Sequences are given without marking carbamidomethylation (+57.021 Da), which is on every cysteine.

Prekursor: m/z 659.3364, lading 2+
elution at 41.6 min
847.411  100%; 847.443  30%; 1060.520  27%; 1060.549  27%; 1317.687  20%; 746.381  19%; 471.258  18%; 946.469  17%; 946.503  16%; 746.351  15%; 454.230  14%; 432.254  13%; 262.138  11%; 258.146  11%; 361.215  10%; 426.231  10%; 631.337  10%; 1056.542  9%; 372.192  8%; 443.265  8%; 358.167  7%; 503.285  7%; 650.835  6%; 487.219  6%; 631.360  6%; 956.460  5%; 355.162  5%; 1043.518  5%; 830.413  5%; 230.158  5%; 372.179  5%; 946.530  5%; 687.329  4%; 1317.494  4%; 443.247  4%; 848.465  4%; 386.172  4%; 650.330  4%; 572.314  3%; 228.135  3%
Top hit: SGINVTDQAAVDK
How sure: firm
PTMs: none
Calculated mass: 1316.6572 Da
Precursor error: +0.8 ppm
Matched intensity: 64%
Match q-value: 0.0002
Observed mass: 1316.658 Da
Assignments: internal IN at 228.14 | b3 at 258.15 | y2 at 262.14 | b4-NH3 at 355.16 | y3 at 361.22 | b4 at 372.19 | y4 at 432.25 | a5 at 443.27 | b5-NH3 at 454.23 | b5 at 471.26 | y5 at 503.29 | b6 at 572.31 | y6 at 631.34 | precursor-H2O^2 at 650.33 | precursor-NH3^2 at 650.84 | b7 at 687.33 | y7 at 746.38 | y8 at 847.41 | y9 at 946.47 | y10-NH3 at 1043.52 | b11 at 1056.54 | y10 at 1060.52

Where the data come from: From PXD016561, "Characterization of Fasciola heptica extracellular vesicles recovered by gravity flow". The analysed material came from Fasciola hepatica. Experimental condition: material: extracellular vesicles from excretory-secretory products; time: adult stage, 5 h culture; extract: gravity flow dialysis isolation. The proteins underwent trypsin digestion.